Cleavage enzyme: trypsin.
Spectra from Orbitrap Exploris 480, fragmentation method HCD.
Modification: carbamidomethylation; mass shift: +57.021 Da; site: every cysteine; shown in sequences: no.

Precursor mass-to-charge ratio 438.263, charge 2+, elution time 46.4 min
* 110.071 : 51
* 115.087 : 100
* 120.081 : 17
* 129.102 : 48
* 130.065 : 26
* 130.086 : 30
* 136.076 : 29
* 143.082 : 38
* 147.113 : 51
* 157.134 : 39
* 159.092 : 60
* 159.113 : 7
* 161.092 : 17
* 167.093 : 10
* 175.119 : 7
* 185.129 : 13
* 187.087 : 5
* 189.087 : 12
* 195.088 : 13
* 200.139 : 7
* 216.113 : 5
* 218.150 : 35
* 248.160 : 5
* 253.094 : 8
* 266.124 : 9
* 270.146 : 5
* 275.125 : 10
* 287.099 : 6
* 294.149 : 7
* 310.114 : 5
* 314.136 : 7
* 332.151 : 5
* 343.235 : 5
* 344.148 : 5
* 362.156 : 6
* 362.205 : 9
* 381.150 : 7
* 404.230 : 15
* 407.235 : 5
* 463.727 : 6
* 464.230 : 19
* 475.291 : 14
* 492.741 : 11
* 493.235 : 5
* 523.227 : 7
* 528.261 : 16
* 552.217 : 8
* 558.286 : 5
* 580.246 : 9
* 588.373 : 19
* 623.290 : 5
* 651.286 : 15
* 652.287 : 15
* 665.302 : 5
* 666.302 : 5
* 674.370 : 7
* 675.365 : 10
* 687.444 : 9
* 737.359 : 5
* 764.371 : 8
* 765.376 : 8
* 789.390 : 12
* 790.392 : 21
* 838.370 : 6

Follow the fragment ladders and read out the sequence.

The 2+ precursor at m/z 438.263 corresponds to a neutral mass of 874.511 Da.

y series | from C-terminus | start H2O + H+ (19.018):
y1 147.113: +128.095 = K
y2 248.160: +101.047 = T
y3 362.205: +114.045 = N
y4 475.291: +113.086 = L/I
y5 588.373: +113.082 = L/I
y6 687.444: +99.071 = V
End of the y ladder to MH+: 188.07 = a gap that fits G + M, or S + T (order open)

From these steps alone: [188.07]VLLNTK. Leu and Ile weigh the same, so both are written L.

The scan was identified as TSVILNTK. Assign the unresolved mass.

188.07: TS, 188.080 by calculation
Whole peptide: calculated 874.512 Da, measured 874.511.

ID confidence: 0.99
Peaks accounted for:
  129.102 y1-H2O
  130.086 y1-NH3
  147.113 y1
  161.092 a2
  189.087 b2
  248.160 y2
  270.146 b3-H2O
  362.205 y3
  475.291 y4
  588.373 y5
  687.444 y6